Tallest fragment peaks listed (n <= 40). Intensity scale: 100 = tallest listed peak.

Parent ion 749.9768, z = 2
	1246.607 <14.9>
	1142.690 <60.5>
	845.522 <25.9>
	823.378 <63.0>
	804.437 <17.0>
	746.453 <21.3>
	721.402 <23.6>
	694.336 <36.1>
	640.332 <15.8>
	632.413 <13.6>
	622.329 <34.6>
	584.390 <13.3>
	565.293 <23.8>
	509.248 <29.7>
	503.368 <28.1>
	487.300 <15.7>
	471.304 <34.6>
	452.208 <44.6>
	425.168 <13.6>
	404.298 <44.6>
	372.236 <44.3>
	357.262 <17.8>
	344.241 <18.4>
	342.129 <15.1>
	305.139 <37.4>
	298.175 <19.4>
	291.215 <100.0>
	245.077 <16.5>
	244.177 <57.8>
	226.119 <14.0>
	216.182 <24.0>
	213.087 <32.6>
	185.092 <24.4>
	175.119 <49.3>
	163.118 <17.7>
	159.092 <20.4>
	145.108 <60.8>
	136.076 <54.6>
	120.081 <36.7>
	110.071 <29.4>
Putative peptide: (+144.10)-VLPSIVNEVLK(+144.10)
Reliability: confident
Calculated monoisotopic mass: 1497.9374 Da; Precursor mass error: +1.1 ppm; Intensity explained: 39%; Cleavages seen: 8 of 10; Source protein: Prohibitin-2 (Phb2, O35129); Taxon: Mus musculus; Neutral mass: 1497.939 Da
Peak identities: y(1) at 291.22, intact tag at 145.11, y(9) at 1142.69, b(1) at 244.18, y(2) at 404.30, y(3) at 503.37, y(6) at 845.52, a(1) at 216.18, y(5) at 746.45, int(LPS) at 298.18, b(2) at 357.26, int(PSIVNE) at 640.33, y(4) at 632.41

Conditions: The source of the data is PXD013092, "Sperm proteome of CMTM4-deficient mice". The material is from Mus musculus. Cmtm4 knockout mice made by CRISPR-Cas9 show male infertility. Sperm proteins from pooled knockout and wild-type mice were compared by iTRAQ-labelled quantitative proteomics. The sample: material: sperm; itraq mix: Cmtm4 knockout and wild type. The digesting enzyme was trypsin. The data come from Q Exactive.